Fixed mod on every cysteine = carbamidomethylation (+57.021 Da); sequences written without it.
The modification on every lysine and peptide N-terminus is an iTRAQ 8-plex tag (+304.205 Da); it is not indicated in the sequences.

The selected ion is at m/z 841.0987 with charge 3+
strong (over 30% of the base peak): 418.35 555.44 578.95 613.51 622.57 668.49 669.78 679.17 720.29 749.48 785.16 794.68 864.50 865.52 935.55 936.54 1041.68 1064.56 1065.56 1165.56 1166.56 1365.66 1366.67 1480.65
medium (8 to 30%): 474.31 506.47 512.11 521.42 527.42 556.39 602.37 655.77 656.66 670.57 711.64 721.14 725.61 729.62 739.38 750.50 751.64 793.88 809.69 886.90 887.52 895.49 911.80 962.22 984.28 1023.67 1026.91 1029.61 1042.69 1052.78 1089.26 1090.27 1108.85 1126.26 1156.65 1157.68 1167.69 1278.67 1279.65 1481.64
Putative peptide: LHLGSTQN(+0.98)SLTEADFQELGR
Reliability: 98%
Runners-up: none in contention
Modifications: deamidation on N8
Molecular formula: C101[13C]7H173N30[15N]O38
Calculated mass: 2520.2763 Da
Matched intensity: 74%
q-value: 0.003
Peak identities: {"b1": 418.35, "y4": 474.31, "b7^2+": 521.42, "a2": 527.42, "b2": 555.44, "b2 M+1": 556.39, "b8^2+": 578.95, "y5": 602.37, "b9^2+": 622.57, "b3": 668.49, "b10^2+": 679.17, "b4": 725.61, "b11^2+": 729.62, "y6": 749.48, "y6 M+1": 750.50, "b12-H2O^2+": 785.16, "b12^2+": 793.88, "y7": 864.50, "y7 M+1": 865.52, "b14^2+": 886.90, "y8": 935.55, "y8 M+1": 936.54, "y18^2+": 984.28, "b7-H2O": 1023.67, "b7": 1041.68, "b7 M+1": 1042.69, "y19^2+": 1052.78, "y9": 1064.56, "y9 M+1": 1065.56, "b17^2+": 1089.26, "b8": 1156.65, "b8 M+1": 1157.68, "y10": 1165.56, "y10 M+1": 1166.56, "y11": 1278.67, "y11 M+1": 1279.65, "y12": 1365.66, "y12 M+1": 1366.67, "y13": 1480.65, "y13 M+1": 1481.64}

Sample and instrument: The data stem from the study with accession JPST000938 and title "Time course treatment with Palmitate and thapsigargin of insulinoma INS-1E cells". Sampled organism(s): Rattus rattus. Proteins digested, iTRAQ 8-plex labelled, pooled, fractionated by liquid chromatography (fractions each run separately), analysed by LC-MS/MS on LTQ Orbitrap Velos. Sample details: material: INS-1E insulinoma cells; strain: INS-1E. Proteins were cut into peptides with trypsin. Run on LTQ Orbitrap Velos, fragmented with CID. Expect fragment mass errors of up to 0.5 m/z.